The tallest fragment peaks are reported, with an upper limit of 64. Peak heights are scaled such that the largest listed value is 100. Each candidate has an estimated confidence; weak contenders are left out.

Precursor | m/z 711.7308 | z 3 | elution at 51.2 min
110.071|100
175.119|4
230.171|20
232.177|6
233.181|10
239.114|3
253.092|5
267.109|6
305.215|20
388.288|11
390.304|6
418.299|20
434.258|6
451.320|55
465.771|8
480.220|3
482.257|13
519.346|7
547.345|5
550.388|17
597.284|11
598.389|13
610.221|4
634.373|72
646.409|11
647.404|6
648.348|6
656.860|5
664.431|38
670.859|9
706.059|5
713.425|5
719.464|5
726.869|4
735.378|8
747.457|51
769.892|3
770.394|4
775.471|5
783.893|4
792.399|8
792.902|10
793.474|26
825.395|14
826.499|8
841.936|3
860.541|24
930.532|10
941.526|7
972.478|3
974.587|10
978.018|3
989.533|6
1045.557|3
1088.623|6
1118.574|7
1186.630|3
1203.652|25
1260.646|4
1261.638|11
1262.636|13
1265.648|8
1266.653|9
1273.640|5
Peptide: [TMTpro]-LTDIINNDHENVK[TMTpro]
ID confidence: 0.99
Elemental formula: C80[13C]14H155N21[15N]4O30
Calculated mass: 2132.1723 Da
Bond coverage: 12 of 12
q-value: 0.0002
Source protein: Glycerol-3-phosphate dehydrogenase 1-like protein (GPD1L, Q8N335)
Precursor neutral mass: 2132.171 Da
What each peak is: {"Imm-H": 110.071, "b3": 634.373, "y1": 451.320, "b4": 747.457, "y3": 664.431, "y4": 793.474, "b8": 1203.652, "b5": 860.541, "intact tag": 305.215, "b1": 418.299, "y2": 550.388, "b6": 974.587, "b11(2+) iso1": 792.902, "y5": 930.532, "b9(2+)": 670.859, "b10(2+)": 735.378, "y5(2+)": 465.771, "b11(2+)": 792.399, "b2": 519.346, "y3-17": 647.404, "int(HE)": 267.109, "a1": 390.304, "b7": 1088.623, "precursor-17(3+)": 706.059, "a4": 719.464, "y8": 1273.640, "int(DH)": 253.092, "b10-17(2+)": 726.869, "b11-17(2+)": 783.893, "int(HE-28)": 239.114, "b12(2+)": 841.936, "b8-17": 1186.630, "int(HENV)": 480.220, "y6": 1045.557}

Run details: Source species: Homo sapiens. Experimental condition: material: cells. Proteins were digested with trypsin. Precursors were fragmented using HCD.